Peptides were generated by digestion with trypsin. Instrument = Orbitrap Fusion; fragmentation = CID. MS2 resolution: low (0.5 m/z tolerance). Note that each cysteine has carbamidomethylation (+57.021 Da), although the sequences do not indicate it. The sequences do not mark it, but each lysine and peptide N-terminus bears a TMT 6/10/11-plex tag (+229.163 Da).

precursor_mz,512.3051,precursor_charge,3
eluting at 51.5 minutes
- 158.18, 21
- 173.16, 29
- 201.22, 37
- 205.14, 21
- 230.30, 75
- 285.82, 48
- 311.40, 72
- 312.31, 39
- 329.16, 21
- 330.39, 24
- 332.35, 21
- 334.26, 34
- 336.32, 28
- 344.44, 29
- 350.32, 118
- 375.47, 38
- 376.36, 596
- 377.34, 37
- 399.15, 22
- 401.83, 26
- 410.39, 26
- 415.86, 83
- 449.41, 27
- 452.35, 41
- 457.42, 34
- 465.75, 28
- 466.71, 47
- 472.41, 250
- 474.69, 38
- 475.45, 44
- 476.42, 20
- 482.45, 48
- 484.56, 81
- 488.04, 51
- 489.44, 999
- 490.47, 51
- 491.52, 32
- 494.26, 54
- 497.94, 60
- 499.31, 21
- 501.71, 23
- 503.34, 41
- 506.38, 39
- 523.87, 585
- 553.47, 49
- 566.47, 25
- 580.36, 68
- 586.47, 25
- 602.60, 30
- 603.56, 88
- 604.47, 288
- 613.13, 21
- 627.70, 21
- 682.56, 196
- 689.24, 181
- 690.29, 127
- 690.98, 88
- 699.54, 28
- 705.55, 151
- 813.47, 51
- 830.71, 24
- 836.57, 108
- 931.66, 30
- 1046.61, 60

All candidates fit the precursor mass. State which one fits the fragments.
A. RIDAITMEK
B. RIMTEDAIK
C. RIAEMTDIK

C, sequence RIAEMTDIK.

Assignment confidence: 99%
What each peak is:
489.44 y2
376.36 y1
523.87 b7²⁺
604.47 y3
472.41 y2-NH3
705.55 y4
350.32 b4²⁺
836.57 y5
415.86 b5²⁺
580.36 b8²⁺
1046.61 b7
490.47 y2 M+1
553.47 b3-NH3
482.45 b2-NH3
377.34 y1 M+1
931.66 b6
699.54 b4
586.47 y3-H2O